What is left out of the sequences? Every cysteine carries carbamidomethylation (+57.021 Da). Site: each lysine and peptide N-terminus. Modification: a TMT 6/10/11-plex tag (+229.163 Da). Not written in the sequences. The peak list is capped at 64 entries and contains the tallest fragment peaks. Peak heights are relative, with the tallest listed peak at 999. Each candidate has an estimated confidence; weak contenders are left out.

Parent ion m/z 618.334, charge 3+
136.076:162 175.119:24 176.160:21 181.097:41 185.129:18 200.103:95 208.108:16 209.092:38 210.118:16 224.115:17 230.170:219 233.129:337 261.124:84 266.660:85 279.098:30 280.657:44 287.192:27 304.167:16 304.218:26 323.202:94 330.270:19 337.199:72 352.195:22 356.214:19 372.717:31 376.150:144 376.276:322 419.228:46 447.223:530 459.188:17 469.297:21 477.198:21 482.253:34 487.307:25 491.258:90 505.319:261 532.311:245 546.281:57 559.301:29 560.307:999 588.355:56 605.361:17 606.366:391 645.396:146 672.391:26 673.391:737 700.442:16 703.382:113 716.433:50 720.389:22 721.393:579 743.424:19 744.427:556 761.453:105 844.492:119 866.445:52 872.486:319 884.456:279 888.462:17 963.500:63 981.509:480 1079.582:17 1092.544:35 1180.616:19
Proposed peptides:
* GCLIAQPYDTEK [confident]
Mods: only the fixed ones
Elemental formula: C76[13C]8H135N17[15N]2O25S
Calculated mass: 1851.9806 Da
Matched intensity: 90%
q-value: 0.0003
Order taken from the database: none
Assignments: y1 (376.276) | y2 (505.319) | y3 (606.366) | y4 (721.393) | y5 (884.456) | y6 (981.509) | y6^2 (491.258) | y8 (1180.616) | b1 (287.192) | b2 (447.223) | b3 (560.307) | b4 (673.391) | b5 (744.427) | b6 (872.486) | y2-H2O (487.307) | y3-H2O (588.355) | y4-H2O (703.382) | y4-H2O^2 (352.195) | y5-H2O (866.445) | y6-H2O (963.500) | y6-H2O^2 (482.253) | y7-NH3 (1092.544) | y7-H2O^2 (546.281) | a2 (419.228) | a3 (532.311) | a4 (645.396) | a5 (716.433) | a6 (844.492) | int IA (185.129) | int AQ (200.103) | int PY-CO (233.129) | int PY (261.124) | int YD (279.098) | int PYD (376.150) | int PYDT (477.198) | Imm-Y (136.076) | cleaved tag (230.170)

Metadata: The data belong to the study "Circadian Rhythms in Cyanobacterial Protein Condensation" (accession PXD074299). Source organism: Synechococcus elongatus PCC 7942 = FACHB-805. Sample conditions: strain: PCC 7942; time: dawn; extract: insoluble pellet fraction. The protease used was trypsin. Fragmentation by HCD; spectra measured on Orbitrap Fusion Lumos.